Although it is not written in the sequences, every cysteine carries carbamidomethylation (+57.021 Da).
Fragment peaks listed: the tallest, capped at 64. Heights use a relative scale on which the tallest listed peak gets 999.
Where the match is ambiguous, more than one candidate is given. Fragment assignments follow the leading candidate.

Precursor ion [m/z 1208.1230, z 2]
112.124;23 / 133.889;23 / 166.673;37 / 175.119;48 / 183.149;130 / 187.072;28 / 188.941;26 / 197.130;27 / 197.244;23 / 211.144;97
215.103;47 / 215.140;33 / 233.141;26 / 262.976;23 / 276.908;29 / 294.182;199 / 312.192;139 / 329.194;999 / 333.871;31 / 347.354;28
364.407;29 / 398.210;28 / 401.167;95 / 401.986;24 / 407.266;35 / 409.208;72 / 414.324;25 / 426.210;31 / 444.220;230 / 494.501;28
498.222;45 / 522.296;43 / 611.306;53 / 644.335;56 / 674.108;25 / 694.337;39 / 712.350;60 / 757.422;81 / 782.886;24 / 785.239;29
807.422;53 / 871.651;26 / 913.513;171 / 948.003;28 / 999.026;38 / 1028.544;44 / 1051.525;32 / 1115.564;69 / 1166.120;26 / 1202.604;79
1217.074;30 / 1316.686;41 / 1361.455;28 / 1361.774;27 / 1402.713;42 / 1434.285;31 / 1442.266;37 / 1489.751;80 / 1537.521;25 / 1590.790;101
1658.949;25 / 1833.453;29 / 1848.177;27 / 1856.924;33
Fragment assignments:
y1: 175.119
y3: 329.194
y4: 444.220
y6: 644.335
y7: 757.422
y9: 913.513
y10: 1028.544
y11: 1115.564
y12: 1202.604
y14: 1402.713
y15: 1489.751
y16: 1590.790
b2: 187.072
b4: 401.167
b5: 498.222
b6: 611.306
b7: 712.350
y4-H2O: 426.210
y20-H2O²⁺: 999.026
b7-H2O: 694.337
b8-H2O: 807.422
int(PL-CO): 183.149
int(LT-H2O): 197.130
int(PL): 211.144
int(DV): 215.103
int(LT): 215.140
int(PLT-H2O): 294.182
int(PLT): 312.192
Putative peptide: ADVDPLTITSSLSSDGVLTVN[Deamidated]GPR (confidence 0.99)
Modifications: deamidation on N21; Matched intensity: 74%; Cleavages seen: 17 of 23; Protein: Alpha-crystallin B chain (CRYAB, P02511); Residues: 126-149; Protein's organism: Homo sapiens; Observed mass: 2414.231 Da; Order taken from the database: A1-D2, V3-D4, S11-L12, G16-V17, T19-V20, G22-P23

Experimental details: Origin (species): Homo sapiens. Fragmented using HCD.